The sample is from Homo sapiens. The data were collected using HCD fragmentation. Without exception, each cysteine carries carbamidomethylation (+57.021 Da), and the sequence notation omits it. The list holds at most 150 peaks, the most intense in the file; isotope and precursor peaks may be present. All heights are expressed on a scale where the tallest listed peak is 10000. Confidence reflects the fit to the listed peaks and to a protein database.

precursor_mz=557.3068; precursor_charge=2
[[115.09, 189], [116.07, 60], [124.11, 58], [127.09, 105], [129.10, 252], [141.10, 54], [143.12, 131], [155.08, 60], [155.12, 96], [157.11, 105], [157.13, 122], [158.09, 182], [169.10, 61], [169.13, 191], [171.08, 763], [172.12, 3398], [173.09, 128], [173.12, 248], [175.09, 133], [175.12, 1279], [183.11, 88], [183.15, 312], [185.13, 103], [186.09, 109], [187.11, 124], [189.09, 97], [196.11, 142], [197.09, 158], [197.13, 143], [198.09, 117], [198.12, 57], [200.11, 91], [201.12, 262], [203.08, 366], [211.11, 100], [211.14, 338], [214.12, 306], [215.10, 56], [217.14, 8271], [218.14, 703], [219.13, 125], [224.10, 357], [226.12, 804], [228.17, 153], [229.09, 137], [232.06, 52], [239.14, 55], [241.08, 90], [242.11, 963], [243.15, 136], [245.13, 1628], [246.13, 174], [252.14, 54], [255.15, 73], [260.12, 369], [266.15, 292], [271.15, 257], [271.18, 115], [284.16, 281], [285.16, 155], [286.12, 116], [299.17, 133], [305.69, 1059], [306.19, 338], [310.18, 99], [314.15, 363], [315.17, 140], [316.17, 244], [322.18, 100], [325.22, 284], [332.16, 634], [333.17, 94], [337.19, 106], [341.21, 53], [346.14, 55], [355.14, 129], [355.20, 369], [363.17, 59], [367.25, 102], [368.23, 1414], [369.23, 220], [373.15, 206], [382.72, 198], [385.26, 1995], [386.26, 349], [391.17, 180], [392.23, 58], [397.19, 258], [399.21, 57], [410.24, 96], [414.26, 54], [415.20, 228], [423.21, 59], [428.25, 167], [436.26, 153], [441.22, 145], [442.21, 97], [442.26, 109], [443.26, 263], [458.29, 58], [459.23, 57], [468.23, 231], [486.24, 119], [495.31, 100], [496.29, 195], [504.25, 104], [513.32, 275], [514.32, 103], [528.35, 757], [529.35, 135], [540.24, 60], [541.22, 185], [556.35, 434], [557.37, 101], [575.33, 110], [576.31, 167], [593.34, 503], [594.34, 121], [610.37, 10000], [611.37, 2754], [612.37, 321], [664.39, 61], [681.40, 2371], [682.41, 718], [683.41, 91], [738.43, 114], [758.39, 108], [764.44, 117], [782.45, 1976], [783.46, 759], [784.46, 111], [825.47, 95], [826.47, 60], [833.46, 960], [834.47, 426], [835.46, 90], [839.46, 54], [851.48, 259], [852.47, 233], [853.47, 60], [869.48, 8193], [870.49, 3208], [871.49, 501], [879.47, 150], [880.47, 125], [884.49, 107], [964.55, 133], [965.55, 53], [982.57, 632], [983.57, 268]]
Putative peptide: MLSTAPQPIR
Confidence in the match: 0.99
Other possibilities: none found
Chemical formula: C48H84N14O14S
Monoisotopic mass: 1112.6012 Da
Taxon: Homo sapiens
Residues the ladder does not order: P8-I9
Identified fragments:
141.10,internal AP-CO
155.08,internal TA-H2O
157.11,y1-H2O
158.09,y1-NH3
169.10,internal AP
171.08,internal ST-H2O
173.09,internal TA
175.12,y1
183.11,internal LS-H2O
183.15,internal PI-CO
189.09,internal ST
198.12,internal PQ-CO
201.12,internal LS
211.14,internal PI
217.14,a2
218.14,a2 13C
226.12,internal PQ
242.11,internal STA-H2O
245.13,b2
246.13,b2 13C
260.12,internal STA
271.18,y2-NH3
305.69,y5 2+
306.19,y5 2+ 13C
314.15,b3-H2O
332.16,b3
333.17,b3 13C
341.21,y6 2+
367.25,y3-H2O
368.23,y3-NH3
369.23,y3-NH3 13C
382.72,y7-H2O 2+
385.26,y3
386.26,y3 13C
415.20,b4-H2O
436.26,internal PQPI
486.24,b5-H2O
495.31,y4-H2O
496.29,y4-NH3
504.25,b5
513.32,y4
514.32,y4 13C
593.34,y5-NH3
594.34,y5-NH3 13C
610.37,y5
611.37,y5 13C
612.37,y5 13C2
681.40,y6
682.41,y6 13C
683.41,y6 13C2
764.44,y7-H2O
782.45,y7
783.46,y7 13C
784.46,y7 13C2
851.48,y8-H2O
869.48,y8
870.49,y8 13C
871.49,y8 13C2
964.55,y9-H2O
982.57,y9
983.57,y9 13C